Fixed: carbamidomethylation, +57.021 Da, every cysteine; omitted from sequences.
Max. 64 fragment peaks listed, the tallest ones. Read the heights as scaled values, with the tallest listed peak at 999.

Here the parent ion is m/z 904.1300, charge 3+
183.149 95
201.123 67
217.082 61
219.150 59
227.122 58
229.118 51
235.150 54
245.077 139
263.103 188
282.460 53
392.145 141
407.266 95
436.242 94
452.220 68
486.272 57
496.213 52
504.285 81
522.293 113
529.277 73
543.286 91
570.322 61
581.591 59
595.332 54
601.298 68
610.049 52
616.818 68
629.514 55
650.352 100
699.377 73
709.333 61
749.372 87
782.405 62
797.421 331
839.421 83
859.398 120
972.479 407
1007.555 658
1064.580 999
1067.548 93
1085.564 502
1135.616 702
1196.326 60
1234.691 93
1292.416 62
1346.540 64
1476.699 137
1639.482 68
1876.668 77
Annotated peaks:
- y3, 407.266
- y4, 522.293
- y5, 650.352
- y6, 797.421
- y8, 1007.555
- y8²⁺, 504.285
- y9, 1064.580
- y10, 1135.616
- y11, 1234.691
- b6, 529.277
- b9, 859.398
- b10, 972.479
- b11, 1085.564
- b14, 1476.699
- b11-H2O, 1067.548
- a2, 219.150
- int(DL-CO), 201.123
- int(DE-CO), 217.082
- int(DL), 229.118
- int(DE), 245.077
- int(FD), 263.103
- int(FDE), 392.145
- int(PLFQ), 486.272
- int(PLFQD), 601.298
Potential peptides:
1. VFGPGASQDLIFDEVAGPLFQDFIK (99%)
Modifications: none
Calculated monoisotopic mass: 2709.3690 Da
Error: -0.3 ppm
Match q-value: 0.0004
Protein match: Kinesin-like protein CIN8 (CIN8, P27895)
Location: 94-118
Protein's organism: Saccharomyces cerevisiae
Precursor neutral mass: 2709.368 Da
Stretches of unproven order: V1-A6, S7-D9, F12-E14, P18-L19, F23-K25

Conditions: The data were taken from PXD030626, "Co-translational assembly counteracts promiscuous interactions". Origin (species): Saccharomyces cerevisiae. Conditions of this sample: material: affinity pull-down eluate. Protease used: trypsin. Note that the instrument was Orbitrap Fusion Lumos. Processing: isotope clusters collapsed and converted to charge 1; other peaks left as measured.